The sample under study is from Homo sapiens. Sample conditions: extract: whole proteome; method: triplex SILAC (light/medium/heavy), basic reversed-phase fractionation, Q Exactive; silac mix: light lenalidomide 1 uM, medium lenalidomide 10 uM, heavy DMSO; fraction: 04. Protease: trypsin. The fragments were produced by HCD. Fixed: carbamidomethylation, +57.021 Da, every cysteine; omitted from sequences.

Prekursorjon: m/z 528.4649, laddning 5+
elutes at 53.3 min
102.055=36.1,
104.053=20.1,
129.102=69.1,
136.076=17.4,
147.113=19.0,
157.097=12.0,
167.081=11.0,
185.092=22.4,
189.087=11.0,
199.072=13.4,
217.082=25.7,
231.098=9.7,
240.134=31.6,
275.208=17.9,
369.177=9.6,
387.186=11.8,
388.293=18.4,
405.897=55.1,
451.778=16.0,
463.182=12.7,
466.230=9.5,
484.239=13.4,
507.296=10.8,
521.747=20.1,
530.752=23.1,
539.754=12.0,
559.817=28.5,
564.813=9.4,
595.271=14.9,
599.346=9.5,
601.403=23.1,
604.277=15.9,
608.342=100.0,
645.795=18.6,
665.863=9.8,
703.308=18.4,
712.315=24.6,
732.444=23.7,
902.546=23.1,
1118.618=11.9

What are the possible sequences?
{"EKEKPSYDTETDPSEGLMNVLKK": 0.99}

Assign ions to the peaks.
y1 (147.113), y2 (275.208), y3 (388.293), y5 (601.403), y6 (732.444), y8 (902.546), y8^2 (451.778), y10 (1118.618), y10^2 (559.817), y11^2 (608.342), y11^3 (405.897), b3 (387.186), b9^2 (539.754), b10^2 (604.277), b12^2 (712.315), y1-H2O (129.102), y9-H2O^2 (507.296), b2-H2O (240.134), b3-H2O (369.177), b3-H2O^2 (185.092), b9-H2O^2 (530.752), b10-H2O^2 (595.271), b11-H2O^2 (645.795), b12-H2O^2 (703.308), a1 (102.055), internal DT-CO (189.087), internal DT-H2O (199.072), internal DT (217.082), internal TE (231.098), internal PSYD (463.182), internal PSEGL (484.239), immonium M (104.053), immonium Y (136.076)